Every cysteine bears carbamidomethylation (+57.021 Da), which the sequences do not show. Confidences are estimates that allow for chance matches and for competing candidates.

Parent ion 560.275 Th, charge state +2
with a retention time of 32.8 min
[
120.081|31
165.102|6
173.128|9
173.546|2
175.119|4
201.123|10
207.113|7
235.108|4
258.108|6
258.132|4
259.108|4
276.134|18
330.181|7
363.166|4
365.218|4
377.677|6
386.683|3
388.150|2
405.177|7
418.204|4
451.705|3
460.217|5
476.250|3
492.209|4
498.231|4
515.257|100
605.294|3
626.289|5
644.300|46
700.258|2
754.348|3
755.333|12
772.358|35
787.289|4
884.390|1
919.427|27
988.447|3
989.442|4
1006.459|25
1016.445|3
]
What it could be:
1) LSFQEPGGER (75%)
2) ISFQEPGGER (25%)
Peak annotations, assuming the first: immonium F (120.081), a2+ (173.128), y1+ (175.119), b2+ (201.123), internal SF-CO (207.113), internal SF (235.108), internal QE (258.108), y5++ (258.132), internal FQ (276.134), b3-H2O+ (330.181), internal SFQ (363.166), y7-H2O++ (377.677), y7++ (386.683), internal FQE (405.177), y4+ (418.204), y8-NH3++ (451.705), y8++ (460.217), b4+ (476.250), internal SFQE (492.209), y5-NH3+ (498.231), y5+ (515.257), b5+ (605.294), y6-H2O+ (626.289), y6+ (644.300), y7-H2O+ (754.348), y7-NH3+ (755.333), y7+ (772.358), y8+ (919.427), y9-H2O+ (988.447), y9-NH3+ (989.442), y9+ (1006.459)

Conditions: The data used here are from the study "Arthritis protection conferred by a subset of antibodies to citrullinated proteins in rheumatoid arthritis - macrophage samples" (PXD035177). The sample originates from Mus musculus. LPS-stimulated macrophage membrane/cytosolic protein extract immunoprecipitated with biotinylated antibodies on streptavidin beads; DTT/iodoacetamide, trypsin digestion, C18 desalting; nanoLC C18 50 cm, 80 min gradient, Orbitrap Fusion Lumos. Recorded for this sample: material: macrophage protein extract; treatment: LPS stimulation overnight; dose: 500 ng/ml LPS; extract: immunoprecipitation with biotinylated monoclonal antibody. Proteolysis: trypsin. Mass spectrometer: Orbitrap Fusion Lumos. Fragmentation method: HCD.